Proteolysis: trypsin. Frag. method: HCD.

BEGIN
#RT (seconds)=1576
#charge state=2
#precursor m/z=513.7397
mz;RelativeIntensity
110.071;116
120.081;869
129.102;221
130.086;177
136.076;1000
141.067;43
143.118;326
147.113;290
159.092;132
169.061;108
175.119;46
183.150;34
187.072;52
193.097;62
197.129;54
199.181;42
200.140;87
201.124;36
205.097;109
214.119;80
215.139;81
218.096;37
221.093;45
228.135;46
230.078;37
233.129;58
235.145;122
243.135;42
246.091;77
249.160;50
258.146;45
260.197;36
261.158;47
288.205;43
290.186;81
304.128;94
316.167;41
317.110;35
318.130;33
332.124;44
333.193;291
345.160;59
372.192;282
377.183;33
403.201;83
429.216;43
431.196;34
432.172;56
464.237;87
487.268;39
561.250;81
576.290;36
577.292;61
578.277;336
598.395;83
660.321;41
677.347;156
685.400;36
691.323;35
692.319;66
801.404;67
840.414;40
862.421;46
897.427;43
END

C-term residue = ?
Lysine, K.

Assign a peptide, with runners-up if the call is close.
EGYVNMWK
P(correct): 99%
Alternatives: none in contention

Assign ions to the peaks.
129.102 -> y1-18, 130.086 -> y1-17, 136.076 -> immonium Y, 147.113 -> y1, 159.092 -> immonium W, 169.061 -> b2-18, 187.072 -> b2, 193.097 -> internal-GY-28, 214.119 -> internal-VN, 218.096 -> internal-NM-28, 221.093 -> internal-GY, 246.091 -> internal-NM, 316.167 -> y2-17, 318.130 -> internal-MW, 332.124 -> b3-18, 333.193 -> y2, 345.160 -> internal-VNM, 377.183 -> internal-YVN, 431.196 -> b4-18, 432.172 -> internal-NMW, 464.237 -> y3, 561.250 -> y4-17, 578.277 -> y4, 660.321 -> y5-17, 677.347 -> y5, 840.414 -> y6, 897.427 -> y7

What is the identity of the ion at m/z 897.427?
The ion y7 accounts for m/z 897.427: the last 7 residues (GYVNMWK), charge 1+.

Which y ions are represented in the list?
y1, y2, y3, y4, y5, y6 and y7.

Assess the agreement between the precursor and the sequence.
The m/z calculates to 513.7393, so the error is +0.8 ppm.

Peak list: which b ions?
b2.